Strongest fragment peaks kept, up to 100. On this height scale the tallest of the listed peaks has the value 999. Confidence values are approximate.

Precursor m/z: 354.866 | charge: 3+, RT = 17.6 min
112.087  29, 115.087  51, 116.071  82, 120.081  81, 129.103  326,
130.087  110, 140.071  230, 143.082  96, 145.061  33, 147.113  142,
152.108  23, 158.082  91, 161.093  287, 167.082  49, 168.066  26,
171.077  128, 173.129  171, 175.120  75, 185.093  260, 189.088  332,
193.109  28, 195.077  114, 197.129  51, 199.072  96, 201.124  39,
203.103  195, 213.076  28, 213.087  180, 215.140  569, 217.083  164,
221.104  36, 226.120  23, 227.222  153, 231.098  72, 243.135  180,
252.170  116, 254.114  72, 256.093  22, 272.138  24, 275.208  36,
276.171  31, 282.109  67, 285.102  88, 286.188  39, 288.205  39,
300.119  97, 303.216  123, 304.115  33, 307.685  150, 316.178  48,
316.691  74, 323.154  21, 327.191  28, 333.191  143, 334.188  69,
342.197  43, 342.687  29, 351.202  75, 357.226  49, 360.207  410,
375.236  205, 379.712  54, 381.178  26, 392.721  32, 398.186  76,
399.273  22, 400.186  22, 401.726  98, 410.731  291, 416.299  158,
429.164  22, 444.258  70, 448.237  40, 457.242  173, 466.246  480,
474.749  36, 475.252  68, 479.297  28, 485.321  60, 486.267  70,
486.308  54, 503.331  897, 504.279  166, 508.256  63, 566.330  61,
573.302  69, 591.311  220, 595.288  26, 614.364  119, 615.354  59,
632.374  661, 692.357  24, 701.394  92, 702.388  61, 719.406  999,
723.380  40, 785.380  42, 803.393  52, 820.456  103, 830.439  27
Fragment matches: y1 = 147.113; y2 = 303.216; y3 = 416.299; y4 = 503.331; y4(2+) = 252.170; y5 = 632.374; y5(2+) = 316.691; y6 = 719.406; y6(2+) = 360.207; y7 = 820.456; y7(2+) = 410.731; y8(2+) = 475.252; b2 = 243.135; y1-H2O = 129.103; y1-NH3 = 130.087; y2-NH3 = 286.188; y3-NH3 = 399.273; y4-H2O = 485.321; y4-NH3 = 486.308; y5-H2O = 614.364; y5-NH3 = 615.354; y5-H2O(2+) = 307.685; y6-H2O = 701.394; y6-H2O(2+) = 351.202; y7-H2O(2+) = 401.726; y8-H2O(2+) = 466.246; a2 = 215.140; internal-TS-CO = 161.093; internal-TS-H2O = 171.077; internal-SL-CO = 173.129; internal-TS = 189.088; internal-SE-H2O = 199.072; internal-SL = 201.124; internal-ET-CO = 203.103; internal-ET-H2O = 213.087; internal-SE = 217.083; internal-ET = 231.098; internal-SES = 304.115; internal-SLR = 357.226; internal-ESLR = 486.267; immonium R-NH3 = 112.087
Rank 1: LETSESLRK 99%
Mods: none
Molecular formula: C44H79N13O17
Cleavages seen: 8 of 8
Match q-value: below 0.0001
Protein match: Clathrin heavy chain (cltca, A0A286YAZ4)
Protein's organism: Danio rerio
Order taken from the database: none

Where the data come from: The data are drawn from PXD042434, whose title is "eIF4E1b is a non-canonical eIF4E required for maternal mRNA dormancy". The analysed material came from Danio rerio. Proteins were cut into peptides with trypsin. Ion dissociation was performed by HCD.